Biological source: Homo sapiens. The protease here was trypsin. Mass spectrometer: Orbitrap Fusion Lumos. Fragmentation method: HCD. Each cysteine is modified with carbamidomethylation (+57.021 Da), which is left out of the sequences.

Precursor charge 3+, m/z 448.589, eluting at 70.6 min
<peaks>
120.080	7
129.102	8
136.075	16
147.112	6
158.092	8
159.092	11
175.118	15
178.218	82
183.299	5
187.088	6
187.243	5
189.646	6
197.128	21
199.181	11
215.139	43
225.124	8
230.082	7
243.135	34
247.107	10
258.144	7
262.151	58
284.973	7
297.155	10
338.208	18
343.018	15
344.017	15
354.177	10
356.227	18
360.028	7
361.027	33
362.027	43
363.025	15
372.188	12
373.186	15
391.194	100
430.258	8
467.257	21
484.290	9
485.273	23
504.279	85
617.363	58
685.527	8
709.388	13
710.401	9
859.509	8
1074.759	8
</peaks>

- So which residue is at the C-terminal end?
  Arginine (R).

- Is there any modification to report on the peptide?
  Yes. Modification entry: a diglycine remnant of ubiquitin on K5.

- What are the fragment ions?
  158.092	y1-NH3
175.118	y1
215.139	a2
225.124	b2-H2O
243.135	b2
262.151	y2
338.208	b3-H2O
354.177	internal-EK[+114.0429]-H2O
372.188	internal-EK[+114.0429]
373.186	y3-H2O
391.194	y3
430.258	y6^2+
467.257	b4-H2O
485.273	internal-LEK[+114.0429]
504.279	y4
617.363	y5
709.388	b5-H2O
859.509	y6

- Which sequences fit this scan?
  ELLEK[+114.0429]LIESR 99%

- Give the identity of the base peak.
  The ion y3 gives the peak at m/z 391.194; it corresponds to the last 3 residues (ESR), charge 1+.

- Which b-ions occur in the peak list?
  b2.

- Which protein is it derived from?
  Thimet oligopeptidase (THOP1, P52888), residues 534 to 543.